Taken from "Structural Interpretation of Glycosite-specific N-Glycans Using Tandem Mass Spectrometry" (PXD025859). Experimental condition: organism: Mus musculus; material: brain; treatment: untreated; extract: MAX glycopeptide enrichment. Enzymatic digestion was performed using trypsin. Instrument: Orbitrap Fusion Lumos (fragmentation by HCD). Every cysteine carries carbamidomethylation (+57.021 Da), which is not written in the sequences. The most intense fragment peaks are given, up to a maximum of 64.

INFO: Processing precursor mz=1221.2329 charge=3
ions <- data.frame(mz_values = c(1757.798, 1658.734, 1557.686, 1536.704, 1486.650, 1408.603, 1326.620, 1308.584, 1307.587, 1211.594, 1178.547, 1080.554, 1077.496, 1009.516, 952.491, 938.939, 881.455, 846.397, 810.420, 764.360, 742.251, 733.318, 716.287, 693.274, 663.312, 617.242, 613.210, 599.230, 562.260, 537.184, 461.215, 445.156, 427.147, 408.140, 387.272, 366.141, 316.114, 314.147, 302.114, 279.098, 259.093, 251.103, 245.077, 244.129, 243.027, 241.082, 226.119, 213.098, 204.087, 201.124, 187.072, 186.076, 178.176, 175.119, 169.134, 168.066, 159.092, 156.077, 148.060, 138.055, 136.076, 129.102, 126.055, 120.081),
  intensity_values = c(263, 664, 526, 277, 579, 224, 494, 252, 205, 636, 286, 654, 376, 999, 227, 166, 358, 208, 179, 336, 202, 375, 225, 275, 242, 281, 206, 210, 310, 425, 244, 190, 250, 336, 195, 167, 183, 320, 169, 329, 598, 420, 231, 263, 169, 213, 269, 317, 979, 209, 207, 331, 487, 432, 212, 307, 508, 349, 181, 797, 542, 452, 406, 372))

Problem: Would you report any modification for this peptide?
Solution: None to report.

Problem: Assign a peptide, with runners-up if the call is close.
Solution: DEDKESTFGYVHGVSGPVVTACDMAGAAMYELVR (prob. 0.99)

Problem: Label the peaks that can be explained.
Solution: y(1) = 175.119 | y(3) = 387.272 | y(6) = 810.420 | y(7) = 881.455 | y(8) = 952.491 | y(9) = 1009.516 | y(10) = 1080.554 | y(11) = 1211.594 | y(12) = 1326.620 | y(13) = 1486.650 | y(14) = 1557.686 | y(15) = 1658.734 | y(16) = 1757.798 | b(2) = 245.077 | b(5) = 617.242 | b(12) = 1408.603 | b(13)^2 = 733.318 | b(5)-18 = 599.230 | int. GVS-18 = 226.119 | int. GVS = 244.129 | imm. F = 120.081 | imm. Y = 136.076

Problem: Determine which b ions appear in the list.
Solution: b2, b5, b12 and b13.

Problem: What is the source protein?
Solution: V-type proton ATPase catalytic subunit A (ATP6V1A, P38606, Homo sapiens), residues 11 to 44 (shared; other genes: 2).